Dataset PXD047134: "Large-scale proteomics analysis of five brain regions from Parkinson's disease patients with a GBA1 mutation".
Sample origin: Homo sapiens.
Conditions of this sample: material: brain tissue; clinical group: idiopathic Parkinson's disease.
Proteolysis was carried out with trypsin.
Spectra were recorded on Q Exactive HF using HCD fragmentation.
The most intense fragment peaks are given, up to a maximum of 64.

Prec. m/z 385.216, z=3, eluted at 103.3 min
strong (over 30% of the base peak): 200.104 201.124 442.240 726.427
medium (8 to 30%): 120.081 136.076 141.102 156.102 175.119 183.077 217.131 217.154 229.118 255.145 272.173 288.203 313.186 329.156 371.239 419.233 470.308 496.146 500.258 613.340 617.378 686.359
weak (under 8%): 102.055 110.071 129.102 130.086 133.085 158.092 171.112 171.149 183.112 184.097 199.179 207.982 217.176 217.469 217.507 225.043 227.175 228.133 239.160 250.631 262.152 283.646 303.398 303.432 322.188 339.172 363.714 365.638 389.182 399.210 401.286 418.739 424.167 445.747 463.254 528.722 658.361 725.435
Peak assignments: 175.119 -> y_1 +R; 262.152 -> y_2 +S; 399.210 -> y_3 +H; 500.258 -> y_4 +T; 250.631 -> y_4²⁺; 613.340 -> y_5 +L; 726.427 -> y_6 +L; 363.714 -> y_6²⁺; 229.118 -> b_2 +DI; 158.092 -> y_1-NH3; 418.739 -> y_7-H2O²⁺; 419.233 -> y_7-NH3²⁺; 201.124 -> a_2; 313.186 -> int. IAQ; 110.071 -> H immonium
Plausible peptides:
1) DIAQLLTHSR [0.99]
Intensity explained: 39%
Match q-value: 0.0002
Taxon: Homo sapiens
Residues the ladder does not order: D1-I2, A3-Q4
Looks chimeric with: RGDLPFVVPR (3+, m/z 385.89): 272.173 -> y_2; 329.156 -> b_3; 371.239 -> y_3; 442.240 -> b_4; 470.308 -> y_4; 617.378 -> y_5; 686.359 -> b_6